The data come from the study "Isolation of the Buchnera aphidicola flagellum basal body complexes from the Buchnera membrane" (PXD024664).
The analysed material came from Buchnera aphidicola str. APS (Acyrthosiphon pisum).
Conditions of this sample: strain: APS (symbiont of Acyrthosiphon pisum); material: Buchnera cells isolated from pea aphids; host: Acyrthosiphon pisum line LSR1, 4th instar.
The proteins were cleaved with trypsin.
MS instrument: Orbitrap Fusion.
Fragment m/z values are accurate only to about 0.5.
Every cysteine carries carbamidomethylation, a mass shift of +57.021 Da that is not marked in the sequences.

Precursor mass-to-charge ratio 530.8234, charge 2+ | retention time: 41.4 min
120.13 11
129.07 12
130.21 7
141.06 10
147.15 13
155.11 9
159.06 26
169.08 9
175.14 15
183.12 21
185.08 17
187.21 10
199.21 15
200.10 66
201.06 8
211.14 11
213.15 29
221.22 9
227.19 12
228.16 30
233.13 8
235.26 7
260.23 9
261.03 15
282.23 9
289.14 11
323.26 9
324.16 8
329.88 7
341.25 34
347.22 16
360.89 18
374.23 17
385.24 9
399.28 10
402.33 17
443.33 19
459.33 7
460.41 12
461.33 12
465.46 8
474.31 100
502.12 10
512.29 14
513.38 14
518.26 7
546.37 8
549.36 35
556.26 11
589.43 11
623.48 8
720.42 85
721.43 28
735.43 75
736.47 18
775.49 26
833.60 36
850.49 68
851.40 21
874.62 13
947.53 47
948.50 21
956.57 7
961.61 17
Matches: {"NLLPYLSIK": "very high"}
PTMs: none
Chemical formula: C51H85N11O13
Calculated mass: 1059.6328 Da
Matched intensity: 32%
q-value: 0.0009
Protein match: Phosphoadenosine 5'-phosphosulfate reductase (cysH, P57501)
Location: 165-173
Neutral mass: 1059.632 Da
Annotation:
147.15  y1
260.23  y2
347.22  y3
460.41  y4
623.48  y5
720.42  y6
360.89  y6 2+
833.60  y7
228.16  b2
341.25  b3
129.07  y1-H2O
443.33  y4-NH3
211.14  b2-NH3
323.26  b3-H2O
200.10  a2
721.43  y6 13C